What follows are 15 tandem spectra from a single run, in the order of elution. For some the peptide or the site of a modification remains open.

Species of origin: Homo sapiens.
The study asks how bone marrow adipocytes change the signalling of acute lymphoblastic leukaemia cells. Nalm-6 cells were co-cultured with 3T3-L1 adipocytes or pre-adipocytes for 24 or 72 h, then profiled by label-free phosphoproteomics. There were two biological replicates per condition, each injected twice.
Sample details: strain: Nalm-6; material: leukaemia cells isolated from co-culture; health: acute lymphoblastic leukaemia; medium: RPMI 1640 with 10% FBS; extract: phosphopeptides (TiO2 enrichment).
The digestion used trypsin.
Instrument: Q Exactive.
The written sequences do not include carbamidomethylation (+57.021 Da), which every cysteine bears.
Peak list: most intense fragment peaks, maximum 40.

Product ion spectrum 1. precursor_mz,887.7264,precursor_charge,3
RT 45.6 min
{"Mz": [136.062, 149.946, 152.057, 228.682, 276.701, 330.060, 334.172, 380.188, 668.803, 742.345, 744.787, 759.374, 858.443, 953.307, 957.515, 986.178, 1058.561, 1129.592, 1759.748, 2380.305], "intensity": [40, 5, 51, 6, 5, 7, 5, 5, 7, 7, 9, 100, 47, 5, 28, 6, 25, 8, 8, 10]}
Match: S[+79.9663]PGPNHTSNSSNASNATVVPQNSSAR
Assignment confidence: less likely, 35%
Not ruled out: SPGPNHTS[+79.9663]NSSNASNATVVPQNSSAR (less likely, 5%); SPGPNHTSNS[+79.9663]SNASNATVVPQNSSAR (less likely, 5%); SPGPNHTSNSS[+79.9663]NASNATVVPQNSSAR (less likely, 5%)
Positional isomers that this scan does not fully resolve.
Peak labels under the best match:
- 380.19: y7++
- 742.35: y7-NH3
- 759.37: y7
- 858.44: y8
- 957.52: y9
- 1058.56: y10
- 1129.59: y11

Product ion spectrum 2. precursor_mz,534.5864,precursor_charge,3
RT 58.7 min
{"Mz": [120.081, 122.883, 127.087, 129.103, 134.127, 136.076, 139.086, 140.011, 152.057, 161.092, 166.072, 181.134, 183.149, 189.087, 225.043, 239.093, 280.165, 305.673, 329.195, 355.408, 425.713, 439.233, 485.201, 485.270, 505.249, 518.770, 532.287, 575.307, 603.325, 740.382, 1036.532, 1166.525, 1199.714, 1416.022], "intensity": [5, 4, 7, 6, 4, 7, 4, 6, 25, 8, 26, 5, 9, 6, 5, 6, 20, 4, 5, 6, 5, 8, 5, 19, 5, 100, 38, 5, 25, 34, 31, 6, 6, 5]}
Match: TSS[+79.9663]PIPAQHAPRPY
Assignment confidence: highly likely, 85%
Not ruled out: none
PTMs: phosphorylation on S3
Precursor error: -1.6 ppm
Peak labels:
- 136.08: imm Y
- 161.09: a2
- 189.09: b2
- 505.25: internal-PAQHA
- 518.77: y9++
- 532.29: y4
- 575.31: y10++
- 603.33: y5
- 740.38: y6
- 1036.53: y9

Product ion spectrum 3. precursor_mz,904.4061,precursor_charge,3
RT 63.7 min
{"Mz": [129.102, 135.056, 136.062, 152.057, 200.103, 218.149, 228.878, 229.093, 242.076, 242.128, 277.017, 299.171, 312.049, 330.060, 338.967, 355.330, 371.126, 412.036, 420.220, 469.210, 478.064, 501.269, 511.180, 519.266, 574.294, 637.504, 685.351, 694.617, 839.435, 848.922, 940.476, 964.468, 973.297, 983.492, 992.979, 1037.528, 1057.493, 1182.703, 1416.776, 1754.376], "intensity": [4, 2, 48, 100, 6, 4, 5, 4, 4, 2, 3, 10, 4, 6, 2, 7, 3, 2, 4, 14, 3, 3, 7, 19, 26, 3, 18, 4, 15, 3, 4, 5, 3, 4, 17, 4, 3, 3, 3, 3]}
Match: QAVPSGSSGSLSTSSSSS[+79.9663]PPGTPSPADAK
Assignment confidence: less likely, 20%
Not ruled out: QAVPSGSSGSLSTSSSS[+79.9663]SPPGTPSPADAK (less likely, 10%); QAVPS[+79.9663]GSSGSLSTSSSSSPPGTPSPADAK (less likely, 10%); QAVPSGS[+79.9663]SGSLSTSSSSSPPGTPSPADAK (less likely, 10%)
Positional isomers that this scan does not fully resolve.
Peak labels under the best match:
- 129.10: y1-H2O
- 200.10: b2
- 218.15: y2
- 242.13: y5-H2O++
- 299.17: b3
- 501.27: y5
- 519.27: y11++
- 685.35: y7
- 940.48: y10
- 1037.53: y11

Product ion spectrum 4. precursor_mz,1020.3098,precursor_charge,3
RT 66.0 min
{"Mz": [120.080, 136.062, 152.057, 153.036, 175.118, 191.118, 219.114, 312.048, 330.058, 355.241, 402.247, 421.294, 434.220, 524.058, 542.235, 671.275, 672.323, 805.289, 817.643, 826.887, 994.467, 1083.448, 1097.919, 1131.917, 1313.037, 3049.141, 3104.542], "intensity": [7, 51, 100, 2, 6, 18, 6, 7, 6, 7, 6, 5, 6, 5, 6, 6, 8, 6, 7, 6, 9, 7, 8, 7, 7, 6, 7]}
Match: AFGES[+79.9663]S[+79.9663]T[+79.9663]ES[+79.9663]DEEEEEGCGHTHCVR
Assignment confidence: more likely than not, 80%
Not ruled out: none
Peak labels:
- 120.08: imm F
- 175.12: y1
- 191.12: a2
- 219.11: b2
- 434.22: y3
- 542.24: y9++
- 671.28: y11++
- 672.32: y5
- 1083.45: y9

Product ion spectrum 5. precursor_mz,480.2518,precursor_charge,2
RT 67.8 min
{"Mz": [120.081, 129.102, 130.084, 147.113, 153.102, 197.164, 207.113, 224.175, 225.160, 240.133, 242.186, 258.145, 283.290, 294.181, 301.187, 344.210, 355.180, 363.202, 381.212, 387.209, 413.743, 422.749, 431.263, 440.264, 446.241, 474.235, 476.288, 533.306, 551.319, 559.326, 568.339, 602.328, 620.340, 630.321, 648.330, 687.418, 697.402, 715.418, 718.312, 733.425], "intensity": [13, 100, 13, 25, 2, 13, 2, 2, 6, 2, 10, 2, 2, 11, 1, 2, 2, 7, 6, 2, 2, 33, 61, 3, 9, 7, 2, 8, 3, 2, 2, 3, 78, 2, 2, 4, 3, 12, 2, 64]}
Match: KLS[+79.9663]GLSFK
Assignment confidence: highly likely, 90%
Not ruled out: KLSGLS[+79.9663]FK (less likely, 10%)
Positional isomers that this scan does not fully resolve.
PTMs: phosphorylation on S3
Precursor error: +0.2 ppm
Peak labels under the best match:
- 120.08: imm F
- 129.10: y1-H2O
- 130.08: y1-NH3
- 147.11: y1
- 224.18: b2-H2O
- 225.16: b2-NH3
- 240.13: internal-GLS-H2O
- 242.19: b2
- 258.15: internal-GLS
- 294.18: y2
- 363.20: y3-H2O
- 381.21: y3
- 431.26: prec-H3PO4++
- 476.29: y4-H2O
- 533.31: y5-H2O
- 551.32: y5
- 568.34: b6-H3PO4
- 620.34: y6-H3PO4
- 715.42: b7-H3PO4
- 718.31: y6
- 733.43: y7-H3PO4

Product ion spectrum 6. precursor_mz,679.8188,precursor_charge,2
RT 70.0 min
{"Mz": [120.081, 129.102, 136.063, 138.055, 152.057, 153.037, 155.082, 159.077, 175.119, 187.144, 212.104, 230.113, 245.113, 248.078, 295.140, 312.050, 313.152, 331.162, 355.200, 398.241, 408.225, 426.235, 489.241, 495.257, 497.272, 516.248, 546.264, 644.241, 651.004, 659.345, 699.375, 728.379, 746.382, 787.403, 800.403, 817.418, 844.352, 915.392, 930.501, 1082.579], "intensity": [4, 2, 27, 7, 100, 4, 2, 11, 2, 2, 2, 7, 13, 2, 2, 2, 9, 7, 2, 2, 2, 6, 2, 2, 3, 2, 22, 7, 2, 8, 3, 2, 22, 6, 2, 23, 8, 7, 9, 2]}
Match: SAATLASLGGT[+79.9663]SSR
Assignment confidence: highly likely, 90%
Not ruled out: SAATLASLGGTSS[+79.9663]R (less likely, 5%)
Positional isomers that this scan does not fully resolve.
PTMs: phosphorylation on T11
Precursor error: -0.6 ppm
Peak labels under the best match:
- 159.08: b2
- 175.12: y1
- 212.10: b3-H2O
- 230.11: b3
- 313.15: b4-H2O
- 331.16: b4
- 426.24: b5-H2O
- 489.24: y5-H3PO4
- 497.27: b6-H2O
- 546.26: y6-H3PO4
- 644.24: y6
- 659.35: y7-H3PO4
- 746.38: y8-H3PO4
- 817.42: y9-H3PO4
- 844.35: y8
- 915.39: y9
- 930.50: y10-H3PO4

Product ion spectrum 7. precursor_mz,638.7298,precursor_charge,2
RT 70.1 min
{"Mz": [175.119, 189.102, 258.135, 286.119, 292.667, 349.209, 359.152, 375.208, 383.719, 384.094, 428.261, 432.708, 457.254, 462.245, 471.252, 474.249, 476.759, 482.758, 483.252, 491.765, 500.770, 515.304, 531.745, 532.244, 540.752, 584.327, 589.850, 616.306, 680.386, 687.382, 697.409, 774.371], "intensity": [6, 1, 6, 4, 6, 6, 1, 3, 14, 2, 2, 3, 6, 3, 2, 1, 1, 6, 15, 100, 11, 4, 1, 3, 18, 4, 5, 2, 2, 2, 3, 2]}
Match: S[+79.9663]FS[+79.9663]IS[+79.9663]PSRR
Assignment confidence: highly likely, 85%
Not ruled out: none
PTMs: phosphorylation on S1, phosphorylation on S3 and phosphorylation on S5
Precursor error: -0.1 ppm
Peak labels:
- 175.12: y1
- 292.67: y5-H3PO4++
- 349.21: y6-H3PO4++
- 384.09: b3-H3PO4
- 432.71: y7-H3PO4++
- 515.30: y4
- 584.33: y5-H3PO4
- 697.41: y6-H3PO4

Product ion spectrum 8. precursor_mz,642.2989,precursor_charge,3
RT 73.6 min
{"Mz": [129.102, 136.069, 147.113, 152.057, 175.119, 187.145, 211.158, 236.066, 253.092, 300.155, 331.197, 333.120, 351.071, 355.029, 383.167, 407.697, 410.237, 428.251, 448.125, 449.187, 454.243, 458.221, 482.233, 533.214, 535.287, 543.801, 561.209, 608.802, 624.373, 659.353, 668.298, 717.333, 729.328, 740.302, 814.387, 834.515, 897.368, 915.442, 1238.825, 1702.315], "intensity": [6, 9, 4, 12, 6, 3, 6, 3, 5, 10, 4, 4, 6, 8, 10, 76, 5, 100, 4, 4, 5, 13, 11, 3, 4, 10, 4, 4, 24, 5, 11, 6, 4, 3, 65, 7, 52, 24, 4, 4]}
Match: SASHVADNDITPY[+79.9663]LVSR
Assignment confidence: highly likely, 95%
Not ruled out: none
PTMs: phosphorylation on Y13
Precursor error: +1.1 ppm
Peak labels:
- 175.12: y1
- 383.17: b4
- 407.70: y6++
- 449.19: b9++
- 454.24: a5
- 458.22: y7++
- 482.23: b5
- 668.30: b7
- 717.33: y5
- 814.39: y6
- 897.37: b9
- 915.44: y7

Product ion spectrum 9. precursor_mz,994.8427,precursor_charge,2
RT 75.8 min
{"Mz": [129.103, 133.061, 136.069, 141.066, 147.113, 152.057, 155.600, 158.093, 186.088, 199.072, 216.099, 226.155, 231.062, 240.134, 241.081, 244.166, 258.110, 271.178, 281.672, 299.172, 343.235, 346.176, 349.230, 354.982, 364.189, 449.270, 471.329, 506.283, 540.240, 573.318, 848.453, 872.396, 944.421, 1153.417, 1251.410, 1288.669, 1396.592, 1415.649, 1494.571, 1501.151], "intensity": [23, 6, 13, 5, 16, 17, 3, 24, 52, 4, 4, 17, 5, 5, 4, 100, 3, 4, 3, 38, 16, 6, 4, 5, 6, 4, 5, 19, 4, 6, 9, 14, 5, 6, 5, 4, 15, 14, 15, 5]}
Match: NAIAS[+79.9663]DS[+79.9663]EADS[+79.9663]DTEVPK
Assignment confidence: more likely than not, 80%
Not ruled out: none
Peak labels:
- 129.10: y1-H2O
- 147.11: y1
- 158.09: a2
- 186.09: b2
- 226.16: y2-H2O
- 244.17: y2
- 271.18: a3
- 299.17: b3
- 343.24: y3
- 872.40: y8-H3PO4

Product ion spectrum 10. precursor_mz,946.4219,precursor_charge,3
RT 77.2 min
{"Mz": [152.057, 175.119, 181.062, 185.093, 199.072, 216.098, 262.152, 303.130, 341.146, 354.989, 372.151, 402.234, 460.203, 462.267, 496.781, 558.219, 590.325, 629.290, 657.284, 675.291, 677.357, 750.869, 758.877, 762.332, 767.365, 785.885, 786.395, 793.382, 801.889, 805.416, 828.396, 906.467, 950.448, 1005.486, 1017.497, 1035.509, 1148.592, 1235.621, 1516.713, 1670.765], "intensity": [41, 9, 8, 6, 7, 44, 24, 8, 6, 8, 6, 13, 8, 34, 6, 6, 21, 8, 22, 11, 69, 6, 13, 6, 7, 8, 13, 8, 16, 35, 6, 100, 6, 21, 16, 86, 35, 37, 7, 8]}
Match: SQSSEGVSSLSSS[+79.9663]PSNSLETQSQSLSR picked at isotope +1
Assignment confidence: highly likely, 90%
Not ruled out: none
PTMs: phosphorylation on S13
Peak labels:
- 175.12: y1
- 185.09: internal-PS
- 199.07: b2-NH3
- 216.10: b2
- 262.15: y2
- 303.13: b3
- 372.15: b4-H2O
- 462.27: y4
- 558.22: b6-H2O
- 590.33: y5
- 657.28: b7-H2O
- 675.29: b7
- 677.36: y6
- 762.33: b8
- 801.89: y15-H3PO4++
- 805.42: y7
- 906.47: y8
- 1017.50: y9-H2O
- 1035.51: y9
- 1148.59: y10
- 1235.62: y11
- 1516.71: y14-NH3

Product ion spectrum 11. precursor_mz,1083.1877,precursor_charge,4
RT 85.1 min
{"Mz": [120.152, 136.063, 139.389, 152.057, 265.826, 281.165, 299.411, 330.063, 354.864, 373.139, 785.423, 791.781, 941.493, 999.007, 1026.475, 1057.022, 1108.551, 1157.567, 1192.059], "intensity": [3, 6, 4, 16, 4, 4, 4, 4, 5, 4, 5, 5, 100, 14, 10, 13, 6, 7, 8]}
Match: EENIKDS[+79.9663]SGQEDETQS[+79.9663]S[+79.9663]NDDPSQSVASQDAQEIIRPR
Assignment confidence: less likely, 10%
Not ruled out: EENIKDS[+79.9663]S[+79.9663]GQEDETQS[+79.9663]SNDDPSQSVASQDAQEIIRPR (less likely, 10%); EENIKDS[+79.9663]S[+79.9663]GQEDETQSS[+79.9663]NDDPSQSVASQDAQEIIRPR (less likely, 10%); EENIKDSS[+79.9663]GQEDETQS[+79.9663]S[+79.9663]NDDPSQSVASQDAQEIIRPR (less likely, 10%)
Positional isomers that this scan does not fully resolve.
Peak labels under the best match:
- 373.14: b3
- 785.42: y14++
- 941.49: y17++
- 999.01: y18++

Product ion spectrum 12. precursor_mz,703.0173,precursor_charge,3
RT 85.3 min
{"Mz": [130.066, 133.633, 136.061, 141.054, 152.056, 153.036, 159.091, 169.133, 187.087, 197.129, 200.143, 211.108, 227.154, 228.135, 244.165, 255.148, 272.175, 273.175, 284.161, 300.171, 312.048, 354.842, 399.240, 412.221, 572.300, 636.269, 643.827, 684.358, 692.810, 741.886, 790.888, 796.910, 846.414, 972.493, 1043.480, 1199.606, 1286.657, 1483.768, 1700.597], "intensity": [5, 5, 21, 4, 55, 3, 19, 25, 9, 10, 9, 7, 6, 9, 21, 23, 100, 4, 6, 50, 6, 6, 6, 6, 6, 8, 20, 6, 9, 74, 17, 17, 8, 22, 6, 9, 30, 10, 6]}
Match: WIVQPVSGAVYDRPGAS[+79.9663]PK
Assignment confidence: highly likely, 90%
Not ruled out: none
PTMs: phosphorylation on S17
Precursor error: +0.1 ppm
Peak labels:
- 159.09: imm W
- 169.13: internal-PV-CO
- 197.13: internal-PV
- 228.14: internal-VQ
- 244.17: y2
- 272.18: a2
- 284.16: internal-PVS
- 300.17: b2
- 399.24: b3
- 412.22: internal-QPVS
- 636.27: y6
- 643.83: y13-H3PO4++
- 692.81: y13++
- 741.89: y15-H3PO4++
- 790.89: y15++
- 972.49: y9-H3PO4
- 1199.61: y12-H3PO4
- 1286.66: y13-H3PO4

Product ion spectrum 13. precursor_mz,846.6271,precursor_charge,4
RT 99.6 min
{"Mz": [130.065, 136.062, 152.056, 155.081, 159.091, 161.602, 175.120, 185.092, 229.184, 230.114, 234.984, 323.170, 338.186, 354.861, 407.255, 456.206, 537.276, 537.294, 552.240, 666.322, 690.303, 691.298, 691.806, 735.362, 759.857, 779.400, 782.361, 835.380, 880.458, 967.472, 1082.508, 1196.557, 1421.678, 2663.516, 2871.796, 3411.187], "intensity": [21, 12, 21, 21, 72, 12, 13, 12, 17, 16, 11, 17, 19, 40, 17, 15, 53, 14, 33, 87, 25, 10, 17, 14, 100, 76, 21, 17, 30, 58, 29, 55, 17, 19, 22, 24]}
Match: SPT[+79.9663]TSPIYHN[+0.9840]GQDLSWPGPANDSTLEAQYR
Assignment confidence: more likely than not, 80%
Not ruled out: none
Peak labels:
- 155.08: internal-PG
- 159.09: imm W
- 175.12: y1
- 185.09: b2
- 323.17: internal-PGPA
- 338.19: y2
- 456.21: b5-H3PO4
- 537.28: y4
- 552.24: internal-PGPAND
- 666.32: y5
- 691.30: b13-H3PO4++
- 759.86: y14++
- 779.40: y6
- 880.46: y7
- 967.47: y8
- 1082.51: y9
- 1196.56: y10
- 1421.68: y13

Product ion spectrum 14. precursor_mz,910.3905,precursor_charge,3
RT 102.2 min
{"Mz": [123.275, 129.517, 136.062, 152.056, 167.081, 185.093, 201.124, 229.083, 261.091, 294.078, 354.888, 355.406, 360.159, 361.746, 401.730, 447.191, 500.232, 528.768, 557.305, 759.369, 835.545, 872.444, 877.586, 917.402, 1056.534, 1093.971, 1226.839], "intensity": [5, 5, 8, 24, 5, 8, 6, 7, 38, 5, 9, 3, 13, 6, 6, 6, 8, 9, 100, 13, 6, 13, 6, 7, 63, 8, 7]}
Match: MEVLS[+79.9663]PASPGGLS[+79.9663]DGNPSLSDPSTPR picked at isotope +1
Assignment confidence: less likely, 35%
Not ruled out: MEVLS[+79.9663]PAS[+79.9663]PGGLSDGNPSLSDPSTPR picked at isotope +1 (less likely, 30%); MEVLSPAS[+79.9663]PGGLS[+79.9663]DGNPSLSDPSTPR picked at isotope +1 (less likely, 25%)
Positional isomers that this scan does not fully resolve.
Peak labels under the best match:
- 167.08: internal-SP-H2O
- 185.09: internal-SP
- 201.12: internal-SL
- 261.09: b2
- 360.16: b3
- 528.77: y10++
- 557.31: y5
- 759.37: y7
- 872.44: y8
- 917.40: y18++
- 1056.53: y10

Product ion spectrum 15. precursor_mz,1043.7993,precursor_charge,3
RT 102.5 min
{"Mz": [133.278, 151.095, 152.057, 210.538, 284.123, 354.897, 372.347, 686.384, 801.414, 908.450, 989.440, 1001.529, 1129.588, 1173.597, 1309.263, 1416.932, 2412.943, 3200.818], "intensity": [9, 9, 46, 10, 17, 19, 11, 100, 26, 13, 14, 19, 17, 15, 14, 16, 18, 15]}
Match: DPAMSSVTLT[+79.9663]PPTS[+79.9663]PEEVQTVDPQSVQK picked at isotope +1
Assignment confidence: less likely, 20%
Not ruled out: DPAMSS[+79.9663]VTLTPPTS[+79.9663]PEEVQTVDPQSVQK picked at isotope +1 (less likely, 10%); DPAMS[+79.9663]SVTLTPPTS[+79.9663]PEEVQTVDPQSVQK picked at isotope +1 (less likely, 5%)
Positional isomers that this scan does not fully resolve.
Peak labels under the best match:
- 284.12: b3
- 686.38: y6
- 801.41: y7
- 1001.53: y9
- 1129.59: y10